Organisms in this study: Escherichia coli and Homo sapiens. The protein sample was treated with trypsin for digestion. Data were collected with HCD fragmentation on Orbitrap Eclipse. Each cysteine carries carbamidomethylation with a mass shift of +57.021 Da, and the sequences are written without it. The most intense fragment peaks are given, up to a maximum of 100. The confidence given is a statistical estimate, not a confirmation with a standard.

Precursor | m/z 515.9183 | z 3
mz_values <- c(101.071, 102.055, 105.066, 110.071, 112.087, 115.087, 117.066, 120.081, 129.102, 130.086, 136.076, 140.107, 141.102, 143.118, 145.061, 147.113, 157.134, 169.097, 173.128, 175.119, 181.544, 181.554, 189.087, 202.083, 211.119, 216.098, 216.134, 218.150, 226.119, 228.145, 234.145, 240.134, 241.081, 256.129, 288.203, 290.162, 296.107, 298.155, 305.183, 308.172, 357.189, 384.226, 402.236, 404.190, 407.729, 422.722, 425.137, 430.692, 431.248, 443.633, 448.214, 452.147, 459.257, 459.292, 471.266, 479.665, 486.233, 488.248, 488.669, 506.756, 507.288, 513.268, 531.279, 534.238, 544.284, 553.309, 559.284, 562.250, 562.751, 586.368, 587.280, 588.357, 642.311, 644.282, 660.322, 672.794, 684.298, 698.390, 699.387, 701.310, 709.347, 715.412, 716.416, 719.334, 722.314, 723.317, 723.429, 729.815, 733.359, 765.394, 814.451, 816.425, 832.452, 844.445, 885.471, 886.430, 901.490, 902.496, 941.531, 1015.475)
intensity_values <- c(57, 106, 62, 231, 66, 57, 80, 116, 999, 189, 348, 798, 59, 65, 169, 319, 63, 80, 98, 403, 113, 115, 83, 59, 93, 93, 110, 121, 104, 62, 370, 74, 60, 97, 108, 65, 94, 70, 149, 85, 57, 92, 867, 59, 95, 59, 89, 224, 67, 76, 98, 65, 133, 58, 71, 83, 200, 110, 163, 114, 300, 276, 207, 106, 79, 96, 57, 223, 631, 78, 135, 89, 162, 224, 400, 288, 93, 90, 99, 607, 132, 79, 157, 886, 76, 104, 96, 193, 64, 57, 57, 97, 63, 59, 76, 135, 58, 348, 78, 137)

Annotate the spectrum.
147.11 y1, 234.15 y2, 305.18 y3, 402.24 y4, 531.28 y5, 660.32 y6, 844.45 y7, 422.72 y7^2+, 228.15 b2, 357.19 b3, 486.23 b4, 587.28 b5, 886.43 b7, 1015.48 b8, 129.10 y1-H2O, 130.09 y1-NH3, 216.13 y2-H2O, 384.23 y4-H2O, 513.27 y5-H2O, 642.31 y6-H2O, 211.12 b2-NH3, 684.30 b6-H2O, 559.28 a5, 256.13 int PAS, 102.06 imm E, 112.09 imm R-NH3

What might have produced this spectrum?
AREETDK[Propionyl]EEPASK - 0.90

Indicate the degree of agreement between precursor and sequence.
Theory gives m/z 515.9179; the error is then +0.8 ppm.

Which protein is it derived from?
Lupus La protein (SSB, P05455, Homo sapiens), residues 385 to 397.

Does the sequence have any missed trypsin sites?
1 (after R2).